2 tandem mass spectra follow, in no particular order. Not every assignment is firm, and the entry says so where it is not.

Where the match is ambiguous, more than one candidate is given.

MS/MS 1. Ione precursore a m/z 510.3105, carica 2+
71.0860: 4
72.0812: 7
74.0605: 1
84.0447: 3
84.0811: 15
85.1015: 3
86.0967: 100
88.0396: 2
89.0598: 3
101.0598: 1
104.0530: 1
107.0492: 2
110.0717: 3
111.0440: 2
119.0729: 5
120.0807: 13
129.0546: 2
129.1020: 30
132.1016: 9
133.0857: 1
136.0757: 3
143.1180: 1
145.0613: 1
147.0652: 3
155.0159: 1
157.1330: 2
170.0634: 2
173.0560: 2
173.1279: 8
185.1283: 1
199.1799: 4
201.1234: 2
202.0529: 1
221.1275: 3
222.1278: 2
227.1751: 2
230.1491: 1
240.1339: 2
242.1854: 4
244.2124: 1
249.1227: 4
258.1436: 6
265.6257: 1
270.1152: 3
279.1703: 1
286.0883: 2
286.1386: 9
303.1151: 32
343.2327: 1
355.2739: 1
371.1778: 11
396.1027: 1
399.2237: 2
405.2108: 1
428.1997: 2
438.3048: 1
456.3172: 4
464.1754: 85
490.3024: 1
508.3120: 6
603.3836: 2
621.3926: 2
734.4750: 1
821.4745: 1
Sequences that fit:
#1 DGILIKTFI, confident
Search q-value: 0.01
Labelled peaks: 74.06: imm T | 84.08: imm K-NH3 | 86.10: imm L/I | 88.04: a1 | 120.08: imm F | 132.10: y1 | 145.06: a2 | 173.06: b2 | 258.14: a3 | 279.17: y2 | 286.14: b3 | 343.23: internal-IKT | 399.22: b4 | 456.32: internal-LIKT | 490.30: y4-H2O | 508.31: y4 | 603.38: y5-H2O | 621.39: y5 | 734.48: y6

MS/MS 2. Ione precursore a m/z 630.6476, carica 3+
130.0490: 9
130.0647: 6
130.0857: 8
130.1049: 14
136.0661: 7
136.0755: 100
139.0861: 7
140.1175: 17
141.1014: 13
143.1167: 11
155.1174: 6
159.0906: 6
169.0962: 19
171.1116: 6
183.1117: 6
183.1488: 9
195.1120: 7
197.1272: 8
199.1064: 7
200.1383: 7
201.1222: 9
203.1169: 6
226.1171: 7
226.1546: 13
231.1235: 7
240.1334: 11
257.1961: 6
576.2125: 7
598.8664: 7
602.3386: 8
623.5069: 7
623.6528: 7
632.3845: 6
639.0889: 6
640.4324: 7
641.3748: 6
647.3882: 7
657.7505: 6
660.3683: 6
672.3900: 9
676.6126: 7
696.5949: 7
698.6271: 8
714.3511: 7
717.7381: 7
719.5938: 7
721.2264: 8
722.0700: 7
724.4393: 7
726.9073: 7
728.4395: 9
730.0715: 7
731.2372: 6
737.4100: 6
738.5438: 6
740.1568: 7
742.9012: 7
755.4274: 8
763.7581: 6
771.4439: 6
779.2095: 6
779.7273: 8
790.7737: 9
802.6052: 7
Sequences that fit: unidentified

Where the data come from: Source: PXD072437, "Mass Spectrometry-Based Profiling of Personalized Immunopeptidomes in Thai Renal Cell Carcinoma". Sample origin: Homo sapiens. Immunopeptidomes of renal cell carcinoma tumours from 13 patients were profiled to find tumour-specific HLA class I ligands and neoantigens. Patient exome sequencing gave personalised protein databases. Peptides were identified by database search and de novo sequencing, and each tumour's peptides were fractionated and run as a fraction series. Experimental condition: material: kidney tumour tissue; clinical group: renal cell carcinoma; extract: HLA class I immunopeptides (W6/32 immunoprecipitation); fraction: 8. Enzyme field: none; sample not digested. Mass spectrometer used: Q Exactive HF.